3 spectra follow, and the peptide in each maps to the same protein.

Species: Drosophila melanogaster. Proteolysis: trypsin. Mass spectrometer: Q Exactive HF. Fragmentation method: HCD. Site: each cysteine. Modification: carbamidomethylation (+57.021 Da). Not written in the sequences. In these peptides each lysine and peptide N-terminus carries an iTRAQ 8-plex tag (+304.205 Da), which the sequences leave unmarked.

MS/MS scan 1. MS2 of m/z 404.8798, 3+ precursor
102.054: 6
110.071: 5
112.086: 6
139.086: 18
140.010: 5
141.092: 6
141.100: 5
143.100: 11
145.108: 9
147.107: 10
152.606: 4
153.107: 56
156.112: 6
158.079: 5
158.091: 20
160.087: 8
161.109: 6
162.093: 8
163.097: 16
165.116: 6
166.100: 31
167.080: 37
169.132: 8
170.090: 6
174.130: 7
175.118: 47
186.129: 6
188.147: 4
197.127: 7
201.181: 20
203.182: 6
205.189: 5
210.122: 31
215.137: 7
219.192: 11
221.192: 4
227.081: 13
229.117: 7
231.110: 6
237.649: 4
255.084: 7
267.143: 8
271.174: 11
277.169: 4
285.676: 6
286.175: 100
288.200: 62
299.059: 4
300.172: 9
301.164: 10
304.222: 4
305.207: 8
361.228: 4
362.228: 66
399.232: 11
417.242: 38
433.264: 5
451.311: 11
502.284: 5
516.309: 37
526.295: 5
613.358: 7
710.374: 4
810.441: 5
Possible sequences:
1. GAS(ph)PVEIR: confident, 99%
Fragment annotation: 102.054 (E immonium), 112.086 (R-NH3 immonium), 158.091 (y1-NH3), 175.118 (y1), 271.174 (y2-NH3), 288.200 (y2), 305.207 (tag ion), 362.228 (b1), 399.232 (y3-H2O), 417.242 (y3), 433.264 (b2), 502.284 (b3-H3PO4), 516.309 (y4), 613.358 (y5)

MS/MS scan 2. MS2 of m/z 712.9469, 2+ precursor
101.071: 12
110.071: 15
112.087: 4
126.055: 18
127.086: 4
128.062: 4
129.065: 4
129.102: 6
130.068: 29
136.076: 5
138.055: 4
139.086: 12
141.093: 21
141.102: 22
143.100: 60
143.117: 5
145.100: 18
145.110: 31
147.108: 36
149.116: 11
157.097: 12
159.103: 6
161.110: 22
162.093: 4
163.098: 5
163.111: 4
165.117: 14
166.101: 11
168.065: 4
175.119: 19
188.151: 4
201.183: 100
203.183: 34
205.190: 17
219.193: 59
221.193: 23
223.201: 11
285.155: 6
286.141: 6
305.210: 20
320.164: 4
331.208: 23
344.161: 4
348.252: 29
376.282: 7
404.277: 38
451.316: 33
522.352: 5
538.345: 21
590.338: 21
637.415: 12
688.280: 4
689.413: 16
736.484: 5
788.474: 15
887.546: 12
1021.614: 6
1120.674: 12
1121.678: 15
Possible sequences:
1. VGEVVVSK: confident, 99%
Fragment annotation: 305.210 (tag ion), 376.282 (a1), 404.277 (b1), 451.316 (y1), 538.345 (y2), 590.338 (b3), 637.415 (y3), 689.413 (b4), 736.484 (y4), 788.474 (b5), 887.546 (b6), 1021.614 (y7)

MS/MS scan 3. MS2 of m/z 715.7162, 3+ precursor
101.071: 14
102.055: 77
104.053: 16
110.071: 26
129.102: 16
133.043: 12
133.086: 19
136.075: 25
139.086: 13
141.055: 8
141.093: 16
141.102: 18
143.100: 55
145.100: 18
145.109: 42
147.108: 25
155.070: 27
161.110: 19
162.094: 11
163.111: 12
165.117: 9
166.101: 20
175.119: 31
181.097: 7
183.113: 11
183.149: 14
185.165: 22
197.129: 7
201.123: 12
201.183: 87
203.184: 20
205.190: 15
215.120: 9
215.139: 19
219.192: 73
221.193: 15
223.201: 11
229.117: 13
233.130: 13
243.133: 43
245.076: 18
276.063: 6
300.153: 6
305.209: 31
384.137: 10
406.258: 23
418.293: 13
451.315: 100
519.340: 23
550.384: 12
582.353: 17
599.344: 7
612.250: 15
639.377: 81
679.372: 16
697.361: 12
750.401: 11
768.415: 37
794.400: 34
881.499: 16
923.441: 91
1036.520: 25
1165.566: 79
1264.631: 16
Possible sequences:
1. TLCDELEVIEGMK: confident, 99%
Fragment annotation: 102.055 (E immonium), 104.053 (M immonium), 133.043 (C(cam) immonium), 300.153 (internal-IEG), 305.209 (tag ion), 406.258 (b1), 451.315 (y1), 519.340 (b2), 582.353 (y2), 639.377 (y3), 679.372 (b3), 750.401 (y4-H2O), 768.415 (y4), 794.400 (b4), 881.499 (y5), 923.441 (b5), 1036.520 (b6), 1165.566 (b7), 1264.631 (b8)

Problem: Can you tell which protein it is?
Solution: 60 kDa heat shock protein homolog 2, mitochondrial (Hsp60C, Q9VMN5).

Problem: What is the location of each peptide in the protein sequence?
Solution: GASPVEIR (134-141), TLCDELEVIEGMK (206-218), VGEVVVSK (345-352).

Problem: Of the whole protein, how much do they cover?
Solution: 5% (29 of 576 residues).